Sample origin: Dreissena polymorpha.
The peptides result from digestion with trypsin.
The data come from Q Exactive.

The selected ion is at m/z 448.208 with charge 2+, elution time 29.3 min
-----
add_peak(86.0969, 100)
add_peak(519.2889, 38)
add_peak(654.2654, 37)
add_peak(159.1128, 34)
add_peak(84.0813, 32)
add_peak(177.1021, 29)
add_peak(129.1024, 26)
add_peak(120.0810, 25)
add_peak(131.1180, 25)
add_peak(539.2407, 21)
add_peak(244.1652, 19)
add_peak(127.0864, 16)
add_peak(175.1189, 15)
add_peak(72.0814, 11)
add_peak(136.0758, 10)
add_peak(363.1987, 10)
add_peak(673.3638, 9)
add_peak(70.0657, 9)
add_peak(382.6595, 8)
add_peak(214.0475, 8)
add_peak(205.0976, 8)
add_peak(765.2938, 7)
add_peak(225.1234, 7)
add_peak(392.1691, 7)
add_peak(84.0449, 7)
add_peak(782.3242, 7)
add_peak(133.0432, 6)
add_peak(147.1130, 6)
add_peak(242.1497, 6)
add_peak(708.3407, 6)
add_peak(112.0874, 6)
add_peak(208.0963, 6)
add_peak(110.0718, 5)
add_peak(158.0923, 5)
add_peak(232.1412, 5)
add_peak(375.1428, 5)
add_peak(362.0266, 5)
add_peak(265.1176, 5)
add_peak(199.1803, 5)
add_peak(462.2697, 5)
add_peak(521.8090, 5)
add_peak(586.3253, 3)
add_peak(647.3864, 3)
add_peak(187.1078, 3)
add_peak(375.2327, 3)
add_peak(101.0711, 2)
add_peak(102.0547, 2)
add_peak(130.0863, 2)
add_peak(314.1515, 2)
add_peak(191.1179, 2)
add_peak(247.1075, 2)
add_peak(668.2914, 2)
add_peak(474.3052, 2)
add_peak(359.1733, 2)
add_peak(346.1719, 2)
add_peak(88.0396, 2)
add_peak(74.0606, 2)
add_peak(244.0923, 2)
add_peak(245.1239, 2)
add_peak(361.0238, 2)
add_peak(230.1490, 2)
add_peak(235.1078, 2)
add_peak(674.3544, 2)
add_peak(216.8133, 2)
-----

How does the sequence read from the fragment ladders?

With m/z 448.208 and charge 2+, the precursor has a neutral mass of 894.401 Da.

The y series is read from the C-terminus and starts from water plus a proton (19.018):
y1 175.1189: +156.1011 = R
y2 232.1412: +57.0223 = G
y3 392.1691: +160.0279 = C(+57.02)
y4 539.2407: +147.0716 = F
y5 654.2654: +115.0247 = D
y6 782.3242: +128.0588 = Q
Between the last y ion and the whole peptide (MH+): 113.08 = L/I

This spectrum was matched to LQDFC(cam)GR, which has a computed mass of 894.402 Da. Note that the steps do not separate L from I.

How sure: confident
Annotated peaks: [(84.0449, "imm Q-NH3"), (86.0969, "imm L/I"), (88.0396, "imm D"), (101.0711, "imm Q"), (112.0874, "imm R-NH3"), (120.0810, "imm F"), (133.0432, "imm C(cam)"), (158.0923, "y1-NH3"), (175.1189, "y1"), (225.1234, "b2-NH3"), (232.1412, "y2"), (242.1497, "b2"), (375.1428, "y3-NH3"), (382.6595, "y6-H2O(2+)"), (392.1691, "y3"), (539.2407, "y4"), (654.2654, "y5"), (765.2938, "y6-NH3"), (782.3242, "y6")]